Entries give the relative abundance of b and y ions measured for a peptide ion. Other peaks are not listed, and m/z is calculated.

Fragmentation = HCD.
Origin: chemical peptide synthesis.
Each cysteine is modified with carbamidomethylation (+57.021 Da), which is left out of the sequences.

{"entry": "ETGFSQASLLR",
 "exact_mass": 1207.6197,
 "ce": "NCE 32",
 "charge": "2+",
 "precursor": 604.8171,
 "mz": [175.119, 231.098, 288.119, 288.203, 387.727, 401.287, 435.187, 461.261, 488.319, 559.356, 687.415, 774.447, 921.515, 978.537, 1079.584],
 "intensity": [190, 100, 80, 130, 20, 90, 20, 20, 340, 629, 340, 999, 110, 420, 10],
 "label": ["y1", "b2", "b3", "y2", "y7^2", "y3", "b4", "y8^2", "y4", "y5", "y6", "y7", "y8", "y9", "y10"]}

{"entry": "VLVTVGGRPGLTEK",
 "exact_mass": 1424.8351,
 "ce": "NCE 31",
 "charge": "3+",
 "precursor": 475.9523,
 "mz": [147.113, 213.160, 276.155, 312.228, 377.203, 413.276, 429.246, 457.756, 490.287, 507.291, 557.814, 607.349, 644.361, 663.891, 857.484, 914.505, 1013.574, 1114.621],
 "intensity": [160, 629, 70, 30, 60, 20, 20, 270, 10, 440, 999, 929, 90, 160, 50, 500, 260, 140],
 "label": ["y1", "b2", "y2", "b3", "y3", "b4", "y8^2", "y9^2", "y4", "y10^2", "y11^2", "y12^2", "y6", "y13^2", "y8", "y9", "y10", "y11"]}

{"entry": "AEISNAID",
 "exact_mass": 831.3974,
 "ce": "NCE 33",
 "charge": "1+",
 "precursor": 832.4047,
 "mz": [201.087, 247.129, 314.171, 401.203, 515.246, 586.283, 699.367],
 "intensity": [609, 160, 280, 160, 190, 999, 80],
 "label": ["b2", "y2", "b3", "b4", "b5", "b6", "b7"]}

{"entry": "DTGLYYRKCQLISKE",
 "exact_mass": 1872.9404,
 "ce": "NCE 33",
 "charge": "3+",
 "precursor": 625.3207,
 "mz": [148.060, 217.082, 274.103, 276.155, 363.187, 387.187, 439.226, 476.271, 581.324, 589.356, 662.856, 699.845, 717.414, 744.387, 799.903, 800.929, 829.440, 863.951, 877.445, 997.510, 1005.540],
 "intensity": [423, 500, 307, 346, 525, 179, 26, 179, 154, 128, 410, 64, 38, 999, 51, 179, 960, 64, 38, 38, 26],
 "label": ["y1", "b2", "b3", "y2", "y3", "b4", "y7^2", "y4", "y9^2", "y5", "y10^2", "b11^2", "y6", "y11^2", "b13^2", "y12^2", "y13^2", "b14^2", "y7", "b8", "y8"]}